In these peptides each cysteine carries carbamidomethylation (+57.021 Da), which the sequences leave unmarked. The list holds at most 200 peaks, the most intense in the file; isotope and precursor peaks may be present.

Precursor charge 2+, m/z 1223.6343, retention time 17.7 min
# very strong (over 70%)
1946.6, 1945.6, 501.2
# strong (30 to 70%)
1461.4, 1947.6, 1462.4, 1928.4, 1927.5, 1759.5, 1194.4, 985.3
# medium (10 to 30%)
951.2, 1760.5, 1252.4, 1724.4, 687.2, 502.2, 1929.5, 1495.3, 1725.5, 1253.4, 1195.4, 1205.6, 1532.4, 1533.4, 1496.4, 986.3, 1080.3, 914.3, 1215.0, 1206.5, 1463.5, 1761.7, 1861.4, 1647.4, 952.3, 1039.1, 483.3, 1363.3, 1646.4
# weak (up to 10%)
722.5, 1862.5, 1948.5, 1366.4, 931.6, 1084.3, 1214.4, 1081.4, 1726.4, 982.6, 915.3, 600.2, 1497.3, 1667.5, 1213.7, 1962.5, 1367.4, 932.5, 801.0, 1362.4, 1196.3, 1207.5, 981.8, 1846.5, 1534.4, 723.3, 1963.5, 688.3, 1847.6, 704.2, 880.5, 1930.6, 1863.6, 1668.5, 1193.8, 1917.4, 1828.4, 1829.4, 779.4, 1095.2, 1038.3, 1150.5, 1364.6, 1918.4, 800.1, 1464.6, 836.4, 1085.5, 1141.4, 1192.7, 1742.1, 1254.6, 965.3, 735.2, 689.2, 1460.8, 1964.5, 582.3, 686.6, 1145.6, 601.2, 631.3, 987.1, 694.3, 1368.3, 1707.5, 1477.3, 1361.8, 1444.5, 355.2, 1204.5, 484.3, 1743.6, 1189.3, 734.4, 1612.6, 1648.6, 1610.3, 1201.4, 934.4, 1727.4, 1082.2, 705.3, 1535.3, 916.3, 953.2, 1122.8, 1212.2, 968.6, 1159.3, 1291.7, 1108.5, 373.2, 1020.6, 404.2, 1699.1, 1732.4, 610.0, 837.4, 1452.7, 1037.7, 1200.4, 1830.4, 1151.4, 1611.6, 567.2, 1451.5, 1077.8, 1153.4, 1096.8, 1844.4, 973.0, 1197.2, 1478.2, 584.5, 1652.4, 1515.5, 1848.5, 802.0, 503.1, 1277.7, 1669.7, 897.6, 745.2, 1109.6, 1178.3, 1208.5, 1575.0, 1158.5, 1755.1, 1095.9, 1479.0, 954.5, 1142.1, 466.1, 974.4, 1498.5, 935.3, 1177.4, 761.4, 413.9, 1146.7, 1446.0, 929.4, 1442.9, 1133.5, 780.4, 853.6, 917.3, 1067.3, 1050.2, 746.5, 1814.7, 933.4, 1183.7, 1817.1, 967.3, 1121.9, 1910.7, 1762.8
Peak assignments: 501.2 y5, 502.2 y5 iso1, 600.2 y6, 601.2 y6 iso1, 687.2 y7, 688.3 y7 iso1, 694.3 a7, 704.2 b7-18, 705.3 b7-18 iso1, 800.1 y8, 914.3 y9, 915.3 y9 iso1, 931.6 y19^2, 951.2 b10, 952.3 b10 iso1, 985.3 y10, 986.3 y10 iso1, 1080.3 b11, 1081.4 b11 iso1, 1084.3 y11, 1085.5 y11 iso1, 1194.4 b12, 1195.4 b12 iso1, 1214.4 precursor-18^2, 1252.4 y13, 1253.4 y13 iso1, 1362.4 b14, 1366.4 y14, 1367.4 y14 iso1, 1444.5 b15-17, 1461.4 b15, 1462.4 b15 iso1, 1495.3 y15, 1496.4 y15 iso1, 1532.4 b16, 1533.4 b16 iso1, 1646.4 b17, 1647.4 b17 iso1, 1667.5 y17, 1668.5 y17 iso1, 1707.5 y18-17, 1724.4 y18, 1725.5 y18 iso1, 1759.5 b18, 1760.5 b18 iso1, 1846.5 b19, 1847.6 b19 iso1, 1945.6 b20, 1946.6 b20 iso1
Candidates, best first:
  GVTILTHGGDENPAVANISVPAGEK (high)
Formula: C105H172N30O37
Bonds covered: 13 of 24
From protein: Large ribosomal subunit protein bL25 (rplY, B2UER5)
Precursor neutral mass: 2445.254 Da
Order not fixed by the main ion series: G1-T6, G9-D10, P13-A14, P21-K25

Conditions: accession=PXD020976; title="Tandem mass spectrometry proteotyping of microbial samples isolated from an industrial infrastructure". The digesting enzyme was trypsin. Instrument: LTQ Orbitrap. The fragment scans are low resolution (about ±0.5 m/z).